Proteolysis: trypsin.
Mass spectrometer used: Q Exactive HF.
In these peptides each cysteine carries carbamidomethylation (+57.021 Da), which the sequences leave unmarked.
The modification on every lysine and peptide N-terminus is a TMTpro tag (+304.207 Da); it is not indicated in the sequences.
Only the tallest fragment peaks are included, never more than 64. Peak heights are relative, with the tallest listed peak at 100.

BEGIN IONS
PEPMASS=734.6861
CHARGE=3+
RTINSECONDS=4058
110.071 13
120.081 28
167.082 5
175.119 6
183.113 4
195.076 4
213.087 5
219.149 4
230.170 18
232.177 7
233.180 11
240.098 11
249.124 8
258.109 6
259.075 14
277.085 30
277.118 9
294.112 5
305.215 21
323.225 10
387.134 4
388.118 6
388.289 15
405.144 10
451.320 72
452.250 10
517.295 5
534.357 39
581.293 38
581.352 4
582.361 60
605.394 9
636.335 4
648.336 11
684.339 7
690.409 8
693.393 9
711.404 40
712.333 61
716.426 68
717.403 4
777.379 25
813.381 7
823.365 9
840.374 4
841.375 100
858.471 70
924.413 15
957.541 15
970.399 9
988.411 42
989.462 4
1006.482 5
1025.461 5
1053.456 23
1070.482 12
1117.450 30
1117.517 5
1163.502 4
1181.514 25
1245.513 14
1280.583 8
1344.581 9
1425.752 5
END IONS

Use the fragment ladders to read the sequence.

Charge 3+ and m/z 734.6861 put the neutral mass of the precursor at 2201.036 Da.

y series from the C-terminal end, starting value H2O + H+ (19.018):
y1 451.320: +432.302 = K(+304.21)
y2 582.361: +131.041 = M
y3 711.404: +129.043 = E
y4 858.471: +147.067 = F
y5 957.541: +99.070 = V
Whole peptide (MH+) minus the last y ion: 1244.50 = unidentified residues

Starting from a proton (1.007), the b series reads from the N-terminus:
b1 452.250: +451.243 = M(+15.99) with the terminal +304.21
b2 581.293: +129.043 = E
b3 712.333: +131.040 = M
b4 841.375: +129.042 = E
b5 988.411: +147.036 = M(+15.99)
b6 1117.450: +129.039 = E
b7 1245.513: +128.063 = Q
b8 1344.581: +99.068 = V

Peptide match M[Oxidation]EMEM[Oxidation]EQVFEMK; calc. mass 2201.037 Da.

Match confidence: 0.99
Fragment matches:
- immonium F, 120.08
- int(EQ-H2O), 240.10
- int(FE-CO), 249.12
- int(EQ), 258.11
- int(EM[Oxidation]-H2O), 259.08
- int(EM[Oxidation]), 277.09
- int(FE), 277.12
- cleaved tag, 305.22
- int(M[Oxidation]EQ-H2O), 387.13
- int(M[Oxidation]EQ), 405.14
- y1+, 451.32
- b1+, 452.25
- b2-CH4SO+, 517.30
- b2+, 581.29
- y2+, 582.36
- b3-CH4SO+, 648.34
- a3+, 684.34
- y3-H2O+, 693.39
- y3+, 711.40
- b3+, 712.33
- b4-CH4SO+, 777.38
- a4+, 813.38
- b4-H2O+, 823.37
- b4+, 841.38
- y4+, 858.47
- b5-CH4SO+, 924.41
- y5+, 957.54
- b5-H2O+, 970.40
- b5+, 988.41
- b6-CH4SO+, 1053.46
- b6+, 1117.45
- b7-CH4SO+, 1181.51
- b7+, 1245.51
- b8-CH4SO+, 1280.58
- b8+, 1344.58